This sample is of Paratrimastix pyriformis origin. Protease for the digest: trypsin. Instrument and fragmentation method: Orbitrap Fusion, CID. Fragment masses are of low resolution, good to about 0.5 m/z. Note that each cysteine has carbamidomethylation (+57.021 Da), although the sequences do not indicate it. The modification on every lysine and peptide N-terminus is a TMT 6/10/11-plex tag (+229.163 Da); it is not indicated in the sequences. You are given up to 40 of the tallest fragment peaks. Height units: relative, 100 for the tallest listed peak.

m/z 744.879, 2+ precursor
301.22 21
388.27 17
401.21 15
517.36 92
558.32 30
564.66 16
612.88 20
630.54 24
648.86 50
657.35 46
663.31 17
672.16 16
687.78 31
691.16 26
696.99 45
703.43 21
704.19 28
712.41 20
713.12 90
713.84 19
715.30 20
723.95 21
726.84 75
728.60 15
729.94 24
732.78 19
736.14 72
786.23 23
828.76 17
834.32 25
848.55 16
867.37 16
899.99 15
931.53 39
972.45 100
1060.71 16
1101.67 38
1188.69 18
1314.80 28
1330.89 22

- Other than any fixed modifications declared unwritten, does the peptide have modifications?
  Modifications to report: none.

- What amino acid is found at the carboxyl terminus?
  R (arginine).

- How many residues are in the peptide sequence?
  The peptide is 12 residues long.

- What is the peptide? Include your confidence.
  1. AQEVEADEAAAR	0.99

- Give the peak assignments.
  972.45: b(7)+
517.36: y(5)+
736.14: p-H2O++
657.35: b(4)+
931.53: y(9)+
1101.67: b(8)+
558.32: b(3)+
1314.80: b(11)+
786.23: b(5)+
703.43: y(7)+
301.22: b(1)+
1188.69: y(11)+
388.27: y(4)+
1060.71: y(10)+
401.21: a(2)+

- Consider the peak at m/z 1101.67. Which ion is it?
  Ion b(8)+ is the peak at m/z 1101.67: the first 8 residues (AQEVEADE), charge 1+.

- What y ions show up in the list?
  y4, y5, y7, y9, y10 and y11.

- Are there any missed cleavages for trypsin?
  No missed sites.

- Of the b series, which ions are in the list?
  b1, b3, b4, b5, b7, b8 and b11.